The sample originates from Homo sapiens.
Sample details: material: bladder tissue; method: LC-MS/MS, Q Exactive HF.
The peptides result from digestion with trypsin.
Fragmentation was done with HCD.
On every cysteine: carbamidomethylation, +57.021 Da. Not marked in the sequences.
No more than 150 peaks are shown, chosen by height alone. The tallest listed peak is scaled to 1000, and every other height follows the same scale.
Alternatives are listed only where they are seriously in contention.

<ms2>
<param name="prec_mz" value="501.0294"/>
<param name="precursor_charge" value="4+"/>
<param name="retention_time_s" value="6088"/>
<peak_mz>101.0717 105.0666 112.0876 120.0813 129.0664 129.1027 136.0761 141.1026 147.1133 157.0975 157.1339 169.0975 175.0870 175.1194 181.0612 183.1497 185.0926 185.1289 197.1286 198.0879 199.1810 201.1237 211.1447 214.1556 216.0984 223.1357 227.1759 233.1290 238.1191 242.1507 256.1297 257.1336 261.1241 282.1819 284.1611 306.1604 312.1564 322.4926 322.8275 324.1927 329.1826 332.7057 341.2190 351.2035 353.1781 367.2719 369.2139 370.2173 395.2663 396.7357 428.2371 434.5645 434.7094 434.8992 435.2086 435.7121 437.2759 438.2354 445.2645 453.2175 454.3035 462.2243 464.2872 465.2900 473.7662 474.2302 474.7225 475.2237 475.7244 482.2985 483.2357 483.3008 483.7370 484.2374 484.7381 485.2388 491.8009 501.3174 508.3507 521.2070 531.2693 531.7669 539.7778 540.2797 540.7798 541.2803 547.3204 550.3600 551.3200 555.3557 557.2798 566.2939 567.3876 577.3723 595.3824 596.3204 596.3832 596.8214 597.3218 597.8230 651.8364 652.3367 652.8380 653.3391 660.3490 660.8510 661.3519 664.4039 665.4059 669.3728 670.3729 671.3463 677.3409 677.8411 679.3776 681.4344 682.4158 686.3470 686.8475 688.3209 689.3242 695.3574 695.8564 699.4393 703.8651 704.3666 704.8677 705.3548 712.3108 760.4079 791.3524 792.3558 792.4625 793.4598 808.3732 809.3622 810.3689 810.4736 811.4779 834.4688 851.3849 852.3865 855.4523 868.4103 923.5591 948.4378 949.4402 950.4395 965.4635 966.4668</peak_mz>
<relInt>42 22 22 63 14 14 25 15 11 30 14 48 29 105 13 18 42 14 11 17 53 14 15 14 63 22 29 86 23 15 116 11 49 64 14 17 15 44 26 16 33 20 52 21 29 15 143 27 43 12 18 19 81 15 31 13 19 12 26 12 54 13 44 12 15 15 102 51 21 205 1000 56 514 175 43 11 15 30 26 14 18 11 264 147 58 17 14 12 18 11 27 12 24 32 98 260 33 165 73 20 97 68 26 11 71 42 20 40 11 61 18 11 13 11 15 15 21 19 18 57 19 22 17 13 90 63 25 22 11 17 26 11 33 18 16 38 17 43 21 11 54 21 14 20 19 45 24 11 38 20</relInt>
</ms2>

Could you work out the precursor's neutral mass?
The calculation (m/z − 1.00728) × 4 returns 2000.088 Da.

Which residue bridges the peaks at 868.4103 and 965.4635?
For a gap of 97.0532, the match is proline (P), with residue mass 97.0528.

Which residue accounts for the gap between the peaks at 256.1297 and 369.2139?
Subtraction gives 113.0842, which matches the residue mass of leucine or isoleucine (L/I) (113.0841).

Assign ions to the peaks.
immonium Q (101.0717) | immonium R-NH3 (112.0876) | immonium Y (136.0761) | int PA-CO (141.1026) | a(2) (157.0975) | int AL-CO (157.1339) | int PA (169.0975) | y(1) (175.1194) | int LP-CO (183.1497) | b(2) (185.0926) | int AL (185.1289) | int SQ-H2O (198.0879) | int LL-CO (199.1810) | int LS (201.1237) | int LP (211.1447) | int QL-CO (214.1556) | int SQ (216.0984) | y(3)++ (223.1357) | int LL (227.1759) | int PY-CO (233.1290) | b(3)-H2O (238.1191) | int QL (242.1507) | b(3) (256.1297) | b(3) iso1 (257.1336) | int PY (261.1241) | int PAL (282.1819) | y(7)+++ (322.4926) | y(7)+++ iso1 (322.8275) | int LSQ (329.1826) | a(4) (341.2190) | b(4)-H2O (351.2035) | y(5)++ (353.1781) | b(4) (369.2139) | b(4) iso1 (370.2173) | int PALL (395.2663) | y(3)-NH3 (428.2371) | y(6)++ (434.7094) | y(6)++ iso1 (435.2086) | y(6)++ iso2 (435.7121) | y(3) (445.2645) | a(5) (454.3035) | b(5)-H2O (464.2872) | b(5)-H2O iso1 (465.2900) | y(7)-H2O++ (474.2302) | y(7)-NH3++ (474.7225) | y(7)-NH3++ iso1 (475.2237) | y(7)-NH3++ iso2 (475.7244) | b(5) (482.2985) | y(7)++ (483.2357) | b(5) iso1 (483.3008) | y(7)++ iso1 (483.7370) | y(7)++ iso2 (484.2374) | y(7)++ iso3 (484.7381) | int PALLL (508.3507) | int PYME (521.2070) | y(8)-NH3++ (531.2693) | y(8)-NH3++ iso1 (531.7669) | y(8)++ (539.7778) | y(8)++ iso1 (540.2797) | y(8)++ iso2 (540.7798) | y(8)++ iso3 (541.2803) | y(4)-NH3 (557.2798) | a(6) (567.3876) | b(6)-H2O (577.3723) | b(6) (595.3824) | y(9)++ (596.3204) | b(6) iso1 (596.3832) | y(9)++ iso1 (596.8214) | y(9)++ iso2 (597.3218) | y(9)++ iso3 (597.8230) | y(10)-NH3++ (651.8364) | y(10)-NH3++ iso1 (652.3367) | y(10)-NH3++ iso2 (652.8380) | y(10)-NH3++ iso3 (653.3391) | y(10)++ (660.3490) | y(10)++ iso1 (660.8510) | y(10)++ iso2 (661.3519) | b(7)-H2O (664.4039) | b(7)-H2O iso1 (665.4059) | b(7) (682.4158) | y(5)-NH3 (688.3209) | y(5)-NH3 iso1 (689.3242) | y(11)-NH3++ (695.3574) | y(11)-NH3++ iso1 (695.8564) | y(11)++ (703.8651) | y(11)++ iso1 (704.3666) | y(11)++ iso2 (704.8677) | y(5) (705.3548) | y(12)++ (760.4079) | int PYMENR (791.3524) | int PYMENR iso1 (792.3558) | b(8)-H2O (792.4625) | b(8)-H2O iso1 (793.4598) | b(8) (810.4736) | b(8) iso1 (811.4779) | y(6)-NH3 (851.3849) | y(6)-NH3 iso1 (852.3865) | y(6) (868.4103) | b(9) (923.5591) | y(7)-NH3 (948.4378) | y(7)-NH3 iso1 (949.4402) | y(7)-NH3 iso2 (950.4395) | y(7) (965.4635) | y(7) iso1 (966.4668)

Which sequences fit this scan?
SPALLLSQLLPYMENRR [99%]

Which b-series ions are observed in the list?
b2, b3, b4, b5, b6, b7, b8 and b9.